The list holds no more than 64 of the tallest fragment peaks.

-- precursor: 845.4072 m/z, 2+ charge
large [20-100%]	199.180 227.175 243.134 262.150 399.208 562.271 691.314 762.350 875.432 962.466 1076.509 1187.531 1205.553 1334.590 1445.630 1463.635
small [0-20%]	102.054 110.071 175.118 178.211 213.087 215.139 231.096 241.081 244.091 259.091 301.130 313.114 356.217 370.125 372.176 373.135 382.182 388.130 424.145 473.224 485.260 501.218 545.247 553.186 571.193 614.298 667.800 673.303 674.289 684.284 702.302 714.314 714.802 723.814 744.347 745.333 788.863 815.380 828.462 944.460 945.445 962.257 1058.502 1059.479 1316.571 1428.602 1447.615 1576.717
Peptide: ILEEENSLAEYHSR
Confidence in the match: firm, 99%
Modifications: none
Monoisotopic mass: 1688.8006 Da
Precursor error: -0.4 ppm
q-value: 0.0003
Precursor neutral mass: 1688.800 Da
Order taken from the database: none
Interpreted peaks:
  102.05 immonium E
  110.07 immonium H
  175.12 y1
  199.18 a2
  215.14 int LE-CO
  227.18 b2
  231.10 int EE-CO
  241.08 int EE-H2O
  243.13 int LE
  244.09 int EN
  259.09 int EE
  262.15 y2
  301.13 int YH
  356.22 b3
  372.18 int LEE
  373.14 int EEN
  382.18 y3-NH3
  399.21 y3
  473.22 y8-NH3++
  485.26 b4
  501.22 int LEEE
  545.25 y4-NH3
  562.27 y4
  614.30 b5
  667.80 y11++
  673.30 y5-H2O
  674.29 y5-NH3
  691.31 y5
  723.81 y12-NH3++
  762.35 y6
  788.86 y13++
  815.38 b7
  875.43 y7
  944.46 y8-H2O
  945.45 y8-NH3
  962.47 y8
  1058.50 y9-H2O
  1059.48 y9-NH3
  1076.51 y9
  1187.53 y10-H2O
  1205.55 y10
  1316.57 y11-H2O
  1334.59 y11
  1445.63 y12-H2O
  1463.64 y12
  1576.72 y13

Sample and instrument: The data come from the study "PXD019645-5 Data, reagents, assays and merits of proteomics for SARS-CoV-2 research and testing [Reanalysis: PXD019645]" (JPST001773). Protease: trypsin. Measurements were performed with Orbitrap Fusion Lumos as the instrument.